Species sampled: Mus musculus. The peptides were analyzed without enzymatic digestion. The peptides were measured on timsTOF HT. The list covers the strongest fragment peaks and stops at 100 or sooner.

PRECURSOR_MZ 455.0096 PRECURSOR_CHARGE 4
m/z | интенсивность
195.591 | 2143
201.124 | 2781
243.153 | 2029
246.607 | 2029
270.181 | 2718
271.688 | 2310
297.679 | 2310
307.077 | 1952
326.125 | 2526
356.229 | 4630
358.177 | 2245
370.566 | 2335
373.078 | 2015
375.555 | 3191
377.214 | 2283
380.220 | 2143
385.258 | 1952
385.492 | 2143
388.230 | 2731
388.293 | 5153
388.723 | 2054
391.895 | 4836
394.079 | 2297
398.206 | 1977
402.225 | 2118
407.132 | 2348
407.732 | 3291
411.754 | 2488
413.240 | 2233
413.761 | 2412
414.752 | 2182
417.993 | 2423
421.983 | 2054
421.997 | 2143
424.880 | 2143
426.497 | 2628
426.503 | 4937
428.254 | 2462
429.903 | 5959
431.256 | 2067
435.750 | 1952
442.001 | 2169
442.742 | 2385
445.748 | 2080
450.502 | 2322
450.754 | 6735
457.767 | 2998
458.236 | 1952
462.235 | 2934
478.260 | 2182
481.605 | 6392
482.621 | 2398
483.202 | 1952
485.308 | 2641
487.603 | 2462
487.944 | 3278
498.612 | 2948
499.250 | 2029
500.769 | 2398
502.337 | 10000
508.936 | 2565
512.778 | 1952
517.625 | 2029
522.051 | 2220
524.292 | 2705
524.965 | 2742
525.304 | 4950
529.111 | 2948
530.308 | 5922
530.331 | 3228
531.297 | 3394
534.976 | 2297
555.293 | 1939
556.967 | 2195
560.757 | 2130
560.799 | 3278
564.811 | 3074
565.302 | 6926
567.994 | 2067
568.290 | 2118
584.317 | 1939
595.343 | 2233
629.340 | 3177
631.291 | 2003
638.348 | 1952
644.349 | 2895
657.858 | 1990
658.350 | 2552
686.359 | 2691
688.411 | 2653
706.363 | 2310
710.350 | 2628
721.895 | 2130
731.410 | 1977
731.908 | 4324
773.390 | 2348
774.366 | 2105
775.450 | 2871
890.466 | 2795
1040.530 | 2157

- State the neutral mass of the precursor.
  A neutral mass of 1816.009 Da follows from (m/z − 1.00728) × 4.

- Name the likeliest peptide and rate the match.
  DLKGKAKWDSWNKLK
ID confidence: 0.99

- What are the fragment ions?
  201.124 [a2], 243.153 [y4-NH3++], 356.229 [int. NKL], 385.258 [int. KGKA], 388.230 [y6++], 388.293 [y3], 402.225 [y9+++], 445.748 [y7++], 450.502 [parent-H2O++++], 450.754 [parent-NH3++++], 485.308 [y4-NH3], 487.603 [y12+++], 502.337 [y4], 512.778 [b9-H2O++], 525.304 [b5-NH3], 530.308 [y13+++], 565.302 [b10++], 567.994 [y14+++], 629.340 [y10-H2O++], 638.348 [y10++], 658.350 [b11++], 688.411 [y5], 706.363 [b12-H2O++], 721.895 [y12-H2O++], 775.450 [y6], 890.466 [y7]

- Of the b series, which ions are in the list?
  b10 and b11.

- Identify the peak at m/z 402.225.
  That's y9+++ at m/z 402.225, in other words the last 9 residues (KWDSWNKLK), charge 3+.

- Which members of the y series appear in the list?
  y3, y4, y5, y6, y7, y9, y10, y12, y13 and y14.

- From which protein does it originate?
  Acyl-CoA-binding protein (Dbi, P31786), residues 49 to 63.